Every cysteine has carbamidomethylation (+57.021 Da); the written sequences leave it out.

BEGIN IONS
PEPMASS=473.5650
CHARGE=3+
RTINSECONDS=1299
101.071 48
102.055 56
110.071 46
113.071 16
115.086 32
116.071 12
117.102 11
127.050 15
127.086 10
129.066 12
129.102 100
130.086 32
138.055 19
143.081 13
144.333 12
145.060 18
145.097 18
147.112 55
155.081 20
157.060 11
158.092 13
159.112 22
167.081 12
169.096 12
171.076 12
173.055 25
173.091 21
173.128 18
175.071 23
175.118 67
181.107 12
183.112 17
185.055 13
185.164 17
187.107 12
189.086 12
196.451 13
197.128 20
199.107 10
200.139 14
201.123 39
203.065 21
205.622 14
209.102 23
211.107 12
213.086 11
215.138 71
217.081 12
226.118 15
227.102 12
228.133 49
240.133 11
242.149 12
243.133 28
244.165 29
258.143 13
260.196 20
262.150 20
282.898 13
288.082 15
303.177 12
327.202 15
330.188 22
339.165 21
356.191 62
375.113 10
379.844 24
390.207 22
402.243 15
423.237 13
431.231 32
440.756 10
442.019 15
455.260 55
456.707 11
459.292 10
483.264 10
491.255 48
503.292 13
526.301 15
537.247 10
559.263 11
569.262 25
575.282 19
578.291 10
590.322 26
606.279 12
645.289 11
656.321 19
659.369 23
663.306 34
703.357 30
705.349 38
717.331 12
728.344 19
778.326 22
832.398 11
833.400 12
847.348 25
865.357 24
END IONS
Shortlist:
1. VQQVVSDGDTQSR 0.99
Modified residues: none
Intensity explained: 27%
Backbone bonds with an ion: 11 of 12
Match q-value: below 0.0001
Protein: RRM domain-containing protein (LOC115591047, A0A671TNQ9)
Taxon: Sparus aurata
Observed mass: 1417.673 Da
Stretches of unproven order: V1-Q2
Explained peaks:
  101.071 immonium Q
  158.092 y1-NH3
  175.118 y1
  200.139 a2
  211.107 b2-NH3
  228.133 b2
  262.150 y2
  288.082 internal DGD
  327.202 internal QVV
  339.165 b3-NH3
  356.191 b3
  375.113 internal SDGD
  390.207 y3
  455.260 b4
  491.255 y4
  606.279 y5
  645.289 y6-H2O
  663.306 y6
  778.326 y7
  847.348 y8-H2O
  865.357 y8

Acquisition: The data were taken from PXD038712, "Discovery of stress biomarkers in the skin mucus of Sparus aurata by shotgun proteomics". Sampled organism(s): Sparus aurata. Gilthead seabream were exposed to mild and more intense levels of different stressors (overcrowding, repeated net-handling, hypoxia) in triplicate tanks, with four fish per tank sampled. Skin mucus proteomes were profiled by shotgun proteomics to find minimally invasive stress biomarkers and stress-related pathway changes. Sample details: material: skin mucus; treatment: hypoxia. Protease: trypsin. Spectra were acquired on Q Exactive.